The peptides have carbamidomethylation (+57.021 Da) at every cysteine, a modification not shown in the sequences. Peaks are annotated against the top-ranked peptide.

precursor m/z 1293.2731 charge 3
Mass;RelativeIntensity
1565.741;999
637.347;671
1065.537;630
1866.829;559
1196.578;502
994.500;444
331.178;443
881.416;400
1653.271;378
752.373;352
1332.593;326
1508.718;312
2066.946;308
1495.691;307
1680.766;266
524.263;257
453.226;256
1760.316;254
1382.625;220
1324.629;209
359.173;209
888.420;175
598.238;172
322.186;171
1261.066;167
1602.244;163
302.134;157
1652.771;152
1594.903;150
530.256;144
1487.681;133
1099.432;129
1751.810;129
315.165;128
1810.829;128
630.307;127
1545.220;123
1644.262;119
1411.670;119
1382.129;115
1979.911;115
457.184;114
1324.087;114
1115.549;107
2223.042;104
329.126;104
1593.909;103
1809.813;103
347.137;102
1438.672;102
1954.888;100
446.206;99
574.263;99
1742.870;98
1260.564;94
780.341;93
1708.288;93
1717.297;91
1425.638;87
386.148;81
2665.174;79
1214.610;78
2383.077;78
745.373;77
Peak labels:
VSQ internal	315.165
y2	322.186
SQM-H2O internal	329.126
a4	331.178
SQM internal	347.137
b4	359.173
b5	446.206
y3	453.226
y4	524.263
b6	574.263
y5	637.347
y6	752.373
y7	881.416
b9	888.420
y8	994.500
y9	1065.537
b11	1115.549
y10	1196.578
b12	1214.610
y23(2+)	1260.564
y23(2+) iso1	1261.066
y25-NH3(2+)	1324.087
y11	1324.629
y25(2+)	1332.593
y26(2+)	1382.129
y26(2+) iso1	1382.625
y12	1411.670
y27(2+)	1438.672
y28(2+)	1495.691
y13	1508.718
y29(2+)	1545.220
y14	1565.741
y30(2+)	1602.244
y31-NH3(2+)	1644.262
y31(2+)	1652.771
y31(2+) iso1	1653.271
y15	1680.766
y32-NH3(2+)	1708.288
y33-NH3(2+)	1751.810
y33(2+)	1760.316
y16	1809.813
y16 iso1	1810.829
y17	1866.829
y18	1979.911
y19	2066.946
y21	2223.042
y22	2383.077
b27-NH3	2665.174
Proposed peptide: MGAVSQTNVNLVGSHCGVSIGEDGPSQMALEDLAMFR (confidence 99%)
Share of listed intensity explained: 86% | Cleavages seen: 30 of 36 | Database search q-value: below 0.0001 | Protein: Transketolase (TKTL2, A0A671USA3) | Residues: 411-447 | Neutral mass: 3876.797 Da | Order not fixed by the main ion series: M1-V4, G13-S14, G17-V18, F36-R37

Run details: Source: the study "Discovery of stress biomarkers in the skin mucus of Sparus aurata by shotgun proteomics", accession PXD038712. Sample species: Sparus aurata. Conditions of this sample: material: skin mucus; treatment: hypoxia. Cleaved with trypsin. MS/MS acquired on Q Exactive.